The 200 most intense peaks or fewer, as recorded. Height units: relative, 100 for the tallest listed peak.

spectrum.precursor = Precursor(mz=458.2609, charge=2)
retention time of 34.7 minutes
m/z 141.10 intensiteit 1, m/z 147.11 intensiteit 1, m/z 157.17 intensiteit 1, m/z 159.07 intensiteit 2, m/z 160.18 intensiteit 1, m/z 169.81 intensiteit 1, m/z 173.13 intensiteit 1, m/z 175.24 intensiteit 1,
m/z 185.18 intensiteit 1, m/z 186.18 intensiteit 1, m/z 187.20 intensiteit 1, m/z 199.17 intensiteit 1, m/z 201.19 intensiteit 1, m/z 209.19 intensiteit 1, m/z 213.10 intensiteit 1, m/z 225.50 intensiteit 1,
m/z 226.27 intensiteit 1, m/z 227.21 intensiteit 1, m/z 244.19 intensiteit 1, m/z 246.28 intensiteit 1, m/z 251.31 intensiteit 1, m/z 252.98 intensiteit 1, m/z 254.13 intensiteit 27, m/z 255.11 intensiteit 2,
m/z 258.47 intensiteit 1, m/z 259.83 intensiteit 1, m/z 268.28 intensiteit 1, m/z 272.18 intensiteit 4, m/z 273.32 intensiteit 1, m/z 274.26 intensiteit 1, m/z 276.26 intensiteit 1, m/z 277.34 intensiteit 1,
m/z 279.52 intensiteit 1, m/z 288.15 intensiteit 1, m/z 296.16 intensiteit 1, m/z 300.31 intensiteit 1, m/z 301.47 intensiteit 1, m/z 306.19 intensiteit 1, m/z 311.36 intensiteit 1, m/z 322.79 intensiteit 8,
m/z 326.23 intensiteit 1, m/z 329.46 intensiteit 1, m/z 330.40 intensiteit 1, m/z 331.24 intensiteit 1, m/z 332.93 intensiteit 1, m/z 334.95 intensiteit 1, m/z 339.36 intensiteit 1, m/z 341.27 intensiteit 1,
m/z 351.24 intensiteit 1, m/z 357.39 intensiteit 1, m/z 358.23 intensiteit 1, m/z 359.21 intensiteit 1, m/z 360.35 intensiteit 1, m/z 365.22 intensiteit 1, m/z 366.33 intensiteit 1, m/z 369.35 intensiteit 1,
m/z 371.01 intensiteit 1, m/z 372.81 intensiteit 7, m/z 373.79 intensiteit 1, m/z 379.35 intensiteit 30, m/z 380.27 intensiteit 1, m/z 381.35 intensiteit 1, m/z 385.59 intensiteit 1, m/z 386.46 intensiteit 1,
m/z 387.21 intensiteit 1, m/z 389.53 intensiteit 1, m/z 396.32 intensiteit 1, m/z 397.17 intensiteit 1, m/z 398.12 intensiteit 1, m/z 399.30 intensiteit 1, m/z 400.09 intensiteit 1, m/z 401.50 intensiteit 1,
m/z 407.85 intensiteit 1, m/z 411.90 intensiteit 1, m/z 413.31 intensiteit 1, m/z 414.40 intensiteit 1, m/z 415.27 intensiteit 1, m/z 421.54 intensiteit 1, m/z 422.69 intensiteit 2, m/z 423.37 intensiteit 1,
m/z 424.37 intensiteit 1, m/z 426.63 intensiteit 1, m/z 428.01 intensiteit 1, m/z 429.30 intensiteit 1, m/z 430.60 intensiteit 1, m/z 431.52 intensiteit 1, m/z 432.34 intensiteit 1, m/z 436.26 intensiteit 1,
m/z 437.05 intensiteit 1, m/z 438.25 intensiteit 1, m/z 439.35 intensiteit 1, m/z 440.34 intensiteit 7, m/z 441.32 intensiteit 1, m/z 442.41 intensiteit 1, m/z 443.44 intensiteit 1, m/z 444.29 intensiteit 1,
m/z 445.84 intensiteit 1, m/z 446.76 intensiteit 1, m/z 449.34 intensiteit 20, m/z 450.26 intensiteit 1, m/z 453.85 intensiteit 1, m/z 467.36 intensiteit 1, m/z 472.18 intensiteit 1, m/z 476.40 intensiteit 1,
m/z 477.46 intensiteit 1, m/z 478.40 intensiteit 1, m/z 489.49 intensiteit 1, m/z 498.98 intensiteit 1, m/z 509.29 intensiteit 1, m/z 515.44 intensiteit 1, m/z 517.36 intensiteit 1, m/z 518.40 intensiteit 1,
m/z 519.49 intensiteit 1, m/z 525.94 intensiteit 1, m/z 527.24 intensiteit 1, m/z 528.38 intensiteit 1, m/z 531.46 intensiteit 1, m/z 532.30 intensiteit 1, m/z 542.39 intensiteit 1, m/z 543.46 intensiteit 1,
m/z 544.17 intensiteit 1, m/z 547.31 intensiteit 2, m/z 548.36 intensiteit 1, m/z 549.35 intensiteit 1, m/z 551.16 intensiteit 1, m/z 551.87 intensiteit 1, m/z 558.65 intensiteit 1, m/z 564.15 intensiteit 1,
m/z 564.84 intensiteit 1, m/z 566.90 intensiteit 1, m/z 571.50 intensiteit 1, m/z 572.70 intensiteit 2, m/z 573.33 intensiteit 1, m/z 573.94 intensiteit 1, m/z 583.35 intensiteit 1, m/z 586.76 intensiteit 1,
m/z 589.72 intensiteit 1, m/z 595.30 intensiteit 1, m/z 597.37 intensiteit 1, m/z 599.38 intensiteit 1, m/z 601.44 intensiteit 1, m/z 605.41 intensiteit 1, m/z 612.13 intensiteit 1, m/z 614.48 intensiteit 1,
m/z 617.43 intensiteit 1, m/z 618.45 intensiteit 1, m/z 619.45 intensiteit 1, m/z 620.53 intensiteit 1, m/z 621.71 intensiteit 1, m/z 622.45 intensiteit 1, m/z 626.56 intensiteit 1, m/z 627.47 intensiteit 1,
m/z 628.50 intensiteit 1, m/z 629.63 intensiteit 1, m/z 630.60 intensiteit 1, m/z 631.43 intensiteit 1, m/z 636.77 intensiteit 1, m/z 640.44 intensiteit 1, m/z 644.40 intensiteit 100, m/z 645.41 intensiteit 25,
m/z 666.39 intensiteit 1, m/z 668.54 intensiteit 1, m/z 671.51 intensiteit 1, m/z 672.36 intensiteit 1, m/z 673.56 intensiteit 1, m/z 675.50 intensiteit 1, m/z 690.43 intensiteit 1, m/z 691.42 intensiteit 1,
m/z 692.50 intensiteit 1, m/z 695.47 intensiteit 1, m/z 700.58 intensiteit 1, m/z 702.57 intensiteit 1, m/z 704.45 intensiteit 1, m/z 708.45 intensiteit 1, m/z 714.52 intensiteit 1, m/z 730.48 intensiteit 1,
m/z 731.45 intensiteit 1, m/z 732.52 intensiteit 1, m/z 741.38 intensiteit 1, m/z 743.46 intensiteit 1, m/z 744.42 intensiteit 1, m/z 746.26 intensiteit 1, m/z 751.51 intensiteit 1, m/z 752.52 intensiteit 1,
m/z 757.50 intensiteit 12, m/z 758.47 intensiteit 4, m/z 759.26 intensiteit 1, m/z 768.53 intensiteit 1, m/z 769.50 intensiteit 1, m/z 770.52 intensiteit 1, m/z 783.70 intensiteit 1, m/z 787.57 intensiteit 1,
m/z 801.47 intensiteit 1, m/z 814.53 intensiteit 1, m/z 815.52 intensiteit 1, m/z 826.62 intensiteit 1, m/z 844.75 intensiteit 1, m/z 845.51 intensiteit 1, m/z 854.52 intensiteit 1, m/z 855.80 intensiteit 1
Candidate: ASLPASLEK
Confidence in the match: 99%
PTMs: none
Order not fixed by the main ion series: A1-S2, P4-A5, S6-K9
Ion assignments:
* 644.40 = y6
* 379.35 = y7 2+
* 254.13 = b3-H2O
* 645.41 = y6 isotope
* 449.34 = parent-H2O 2+
* 757.50 = y7
* 322.79 = y6 2+
* 440.34 = b5
* 272.18 = b3
* 758.47 = y7 isotope
* 159.07 = b2
* 441.32 = b5 isotope

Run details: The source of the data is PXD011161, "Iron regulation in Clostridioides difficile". Organism(s): Clostridioides difficile 050-P50-2011. The sample: material: cells (cytoplasmic proteome); genotype: wild type; treatment: low iron; dose: 0.2 µM iron; time: exponential growth phase; medium: Clostridium difficile minimal medium (CDMM). Protein cleavage by trypsin. The instrument in this experiment was LTQ Orbitrap Elite; ions were fragmented by CID. Fragments were measured at unit resolution, so match them within 0.5 m/z.